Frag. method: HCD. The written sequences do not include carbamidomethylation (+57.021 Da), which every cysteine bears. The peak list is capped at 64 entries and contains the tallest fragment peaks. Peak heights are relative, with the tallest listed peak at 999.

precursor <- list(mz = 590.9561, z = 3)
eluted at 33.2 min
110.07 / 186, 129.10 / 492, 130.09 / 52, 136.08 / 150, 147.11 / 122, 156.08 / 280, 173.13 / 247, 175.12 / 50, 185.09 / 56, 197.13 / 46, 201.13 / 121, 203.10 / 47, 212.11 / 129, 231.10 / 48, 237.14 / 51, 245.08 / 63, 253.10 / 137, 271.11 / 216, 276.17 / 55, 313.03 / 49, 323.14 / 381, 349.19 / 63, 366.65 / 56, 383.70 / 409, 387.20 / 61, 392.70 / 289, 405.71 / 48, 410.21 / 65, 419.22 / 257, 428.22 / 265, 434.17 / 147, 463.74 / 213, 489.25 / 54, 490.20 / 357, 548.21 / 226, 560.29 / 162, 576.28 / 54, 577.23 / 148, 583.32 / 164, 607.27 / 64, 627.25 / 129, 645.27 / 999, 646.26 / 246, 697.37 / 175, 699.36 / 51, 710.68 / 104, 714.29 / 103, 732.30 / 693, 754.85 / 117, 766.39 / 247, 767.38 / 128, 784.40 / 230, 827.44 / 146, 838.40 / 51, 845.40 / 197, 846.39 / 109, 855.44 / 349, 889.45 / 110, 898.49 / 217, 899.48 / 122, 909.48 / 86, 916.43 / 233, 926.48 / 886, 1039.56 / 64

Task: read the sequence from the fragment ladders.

Precursor m/z = 590.9561, charge = 3+, neutral mass = 1769.846 Da.

Here is the y series, read from the C-terminus and starting from water plus a proton (19.018):
y1 156.08: +137.06 = H
y2 271.11: +115.03 = D
y3 434.17: +163.06 = Y
y4 548.21: +114.04 = N
y5 645.27: +97.06 = P
y6 732.30: +87.03 = S
y8 916.43: +184.13 = maybe A + L/I; order not shown
How far from the last y ion to MH+? 854.42 = unidentified residues

b series, read from the N-terminus, starting from a proton (1.007):
b2 231.10: +230.09 = maybe E + T, or M + V; order not shown
b3 387.20: +156.10 = R
b5 583.32: +196.12 = maybe P + V; order not shown
b6 697.37: +114.05 = N
b7 784.40: +87.03 = S
b8 855.44: +71.04 = A
b9 926.48: +71.04 = A
b10 1039.56: +113.08 = L/I

Result: [230.09 Da]R[196.12 Da]NSAALSPNYDH, incomplete where a mass is shown. I and L are not distinguished.

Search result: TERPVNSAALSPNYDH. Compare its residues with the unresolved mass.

230.09 = TE (calculated 230.090)
196.12 = PV (calculated 196.121)
The peptide's calculated mass is 1769.833 Da.

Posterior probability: 99%
Fragment annotation: 110.07 -> imm. H, 136.08 -> imm. Y, 156.08 -> y1, 173.13 -> internal LS-CO, 185.09 -> internal SP, 197.13 -> internal PV, 201.13 -> internal LS, 203.10 -> a2, 212.11 -> internal PN, 231.10 -> b2, 253.10 -> y2-H2O, 271.11 -> y2, 323.14 -> y5++, 349.19 -> b6++, 366.65 -> y6++, 383.70 -> b7-H2O++, 387.20 -> b3, 392.70 -> b7++, 419.22 -> b8-H2O++, 428.22 -> b8++, 434.17 -> y3, 463.74 -> b9++, 490.20 -> internal PNYD, 548.21 -> y4, 583.32 -> b5, 627.25 -> y5-H2O, 645.27 -> y5, 697.37 -> b6, 714.29 -> y6-H2O, 732.30 -> y6, 766.39 -> b7-H2O, 767.38 -> b7-NH3, 784.40 -> b7, 855.44 -> b8, 916.43 -> y8, 926.48 -> b9, 1039.56 -> b10